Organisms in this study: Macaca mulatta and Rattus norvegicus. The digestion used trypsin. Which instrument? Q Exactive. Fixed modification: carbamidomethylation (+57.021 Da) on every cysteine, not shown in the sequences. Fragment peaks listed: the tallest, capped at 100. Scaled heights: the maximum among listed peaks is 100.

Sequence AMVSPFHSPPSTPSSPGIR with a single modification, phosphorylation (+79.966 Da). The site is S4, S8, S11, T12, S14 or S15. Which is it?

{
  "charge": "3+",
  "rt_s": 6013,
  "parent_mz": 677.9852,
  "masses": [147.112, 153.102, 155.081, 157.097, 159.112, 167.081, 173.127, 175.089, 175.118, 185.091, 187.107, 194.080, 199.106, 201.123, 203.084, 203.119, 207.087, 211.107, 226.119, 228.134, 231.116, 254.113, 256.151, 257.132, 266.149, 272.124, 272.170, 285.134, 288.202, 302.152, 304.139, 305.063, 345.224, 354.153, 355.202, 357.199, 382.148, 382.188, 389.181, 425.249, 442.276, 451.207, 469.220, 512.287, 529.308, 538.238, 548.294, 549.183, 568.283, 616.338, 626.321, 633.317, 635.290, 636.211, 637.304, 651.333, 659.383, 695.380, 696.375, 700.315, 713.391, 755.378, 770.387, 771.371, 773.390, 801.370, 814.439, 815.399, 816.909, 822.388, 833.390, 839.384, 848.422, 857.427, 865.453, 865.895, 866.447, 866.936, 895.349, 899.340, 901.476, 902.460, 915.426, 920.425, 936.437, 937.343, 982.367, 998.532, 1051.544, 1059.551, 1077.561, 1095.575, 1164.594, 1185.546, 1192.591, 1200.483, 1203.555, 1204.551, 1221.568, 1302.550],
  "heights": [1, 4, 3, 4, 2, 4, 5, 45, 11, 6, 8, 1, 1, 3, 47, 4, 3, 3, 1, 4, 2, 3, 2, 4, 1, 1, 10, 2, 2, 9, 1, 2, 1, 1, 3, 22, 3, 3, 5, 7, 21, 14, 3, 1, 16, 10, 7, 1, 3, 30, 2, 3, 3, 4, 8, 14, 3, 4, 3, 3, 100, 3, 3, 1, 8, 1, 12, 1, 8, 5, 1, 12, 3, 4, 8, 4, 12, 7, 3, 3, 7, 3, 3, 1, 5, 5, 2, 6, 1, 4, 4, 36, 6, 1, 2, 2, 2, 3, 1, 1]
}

S8 is the modified position, so the peptide reads AMVSPFHS(ph)PPSTPSSPGIR. Localization to S8 is in line with y11++ at 548.294, y9 at 901.476 and y11 at 1095.575; localization to S11 is not. With the modification on S8 there is a fit to b4 at 389.181, y13++ at 700.315 and y15++ at 822.388; with it on S4 there is not. y8 at 814.439, y9 at 901.476 and y11 at 1095.575 can be explained by S8 but not by T12.

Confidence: 0.99
Matched peaks:
* 155.08 = int(PG)
* 157.10 = int(SP-CO)
* 159.11 = int(VS-CO)
* 167.08 = int(SP-H2O)
* 175.09 = a2
* 175.12 = y1
* 185.09 = int(SP)
* 187.11 = int(VS)
* 199.11 = int(TP)
* 203.08 = b2
* 203.12 = int(MV-CO)
* 231.12 = int(MV)
* 254.11 = int(PSS-H2O)
* 256.15 = y5-H2O++
* 272.12 = int(PSS)
* 285.13 = int(FH)
* 288.20 = y2
* 302.15 = b3
* 305.06 = int(HS(ph))
* 345.22 = y3
* 357.20 = y7++
* 382.19 = int(PFH)
* 389.18 = b4
* 425.25 = y4-NH3
* 442.28 = y4
* 469.22 = int(SPFH)
* 529.31 = y5
* 548.29 = y11++
* 549.18 = int(PFHS(ph))
* 616.34 = y6
* 651.33 = y13-H3PO4++
* 695.38 = y7-H2O
* 700.32 = y13++
* 713.39 = y7
* 773.39 = y15-H3PO4++
* 814.44 = y8
* 816.91 = y16-H3PO4++
* 822.39 = y15++
* 839.38 = b8-H3PO4
* 865.90 = y16++
* 866.45 = y17-H3PO4++
* 901.48 = y9
* 915.43 = y17++
* 936.44 = b9-H3PO4
* 998.53 = y10
* 1077.56 = y11-H2O
* 1095.58 = y11
* 1164.59 = y12-H3PO4
* 1200.48 = b11-H2O
* 1221.57 = b12-H3PO4